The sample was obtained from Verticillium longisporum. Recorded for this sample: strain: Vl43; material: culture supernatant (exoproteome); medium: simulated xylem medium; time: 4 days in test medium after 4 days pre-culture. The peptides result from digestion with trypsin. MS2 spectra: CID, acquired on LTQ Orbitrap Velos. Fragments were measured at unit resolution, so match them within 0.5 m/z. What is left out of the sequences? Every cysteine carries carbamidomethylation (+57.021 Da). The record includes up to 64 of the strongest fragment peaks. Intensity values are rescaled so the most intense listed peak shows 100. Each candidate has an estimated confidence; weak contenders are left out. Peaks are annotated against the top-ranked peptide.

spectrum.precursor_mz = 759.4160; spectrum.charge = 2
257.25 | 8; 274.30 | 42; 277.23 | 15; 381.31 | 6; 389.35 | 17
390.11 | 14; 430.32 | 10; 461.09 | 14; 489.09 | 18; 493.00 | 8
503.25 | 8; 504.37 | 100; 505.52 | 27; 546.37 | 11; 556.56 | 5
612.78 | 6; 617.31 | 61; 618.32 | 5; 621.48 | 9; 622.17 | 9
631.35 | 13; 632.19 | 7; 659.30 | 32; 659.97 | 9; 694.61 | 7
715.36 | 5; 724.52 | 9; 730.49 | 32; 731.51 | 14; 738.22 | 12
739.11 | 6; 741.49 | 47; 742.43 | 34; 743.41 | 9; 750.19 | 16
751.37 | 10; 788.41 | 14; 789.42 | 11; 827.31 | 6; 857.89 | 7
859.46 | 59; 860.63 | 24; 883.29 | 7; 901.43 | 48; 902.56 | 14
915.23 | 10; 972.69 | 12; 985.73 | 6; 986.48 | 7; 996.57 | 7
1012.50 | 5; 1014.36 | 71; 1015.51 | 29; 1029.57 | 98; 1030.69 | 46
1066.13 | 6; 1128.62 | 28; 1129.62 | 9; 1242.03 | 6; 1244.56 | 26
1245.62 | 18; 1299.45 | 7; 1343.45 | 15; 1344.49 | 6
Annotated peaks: 257.25 (y2-NH3) | 274.30 (y2) | 277.23 (b2) | 389.35 (y3) | 430.32 (y7++) | 489.09 (b4) | 504.37 (y4) | 505.52 (y4 13C) | 546.37 (b5) | 617.31 (y5) | 618.32 (y5 13C) | 621.48 (y11++) | 631.35 (a6) | 659.30 (b6) | 730.49 (y6) | 731.51 (y6 13C) | 750.19 (precursor-H2O++) | 788.41 (b7) | 859.46 (y7) | 860.63 (y7 13C) | 883.29 (b8-H2O) | 901.43 (b8) | 902.56 (b8 13C) | 972.69 (y8) | 996.57 (b9-H2O) | 1012.50 (y9-NH3) | 1014.36 (b9) | 1015.51 (b9 13C) | 1029.57 (y9) | 1030.69 (y9 13C) | 1128.62 (y10) | 1244.56 (b11) | 1245.62 (b11 13C) | 1343.45 (b12) | 1344.49 (b12 13C)
Suggested sequence: FELVGLELLN(deam)DVR
Posterior probability: 0.99
Modified residues: deamidation on N10; Matched intensity: 76%; Backbone bonds with an ion: 11 of 12; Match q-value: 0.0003; Precursor neutral mass: 1516.817 Da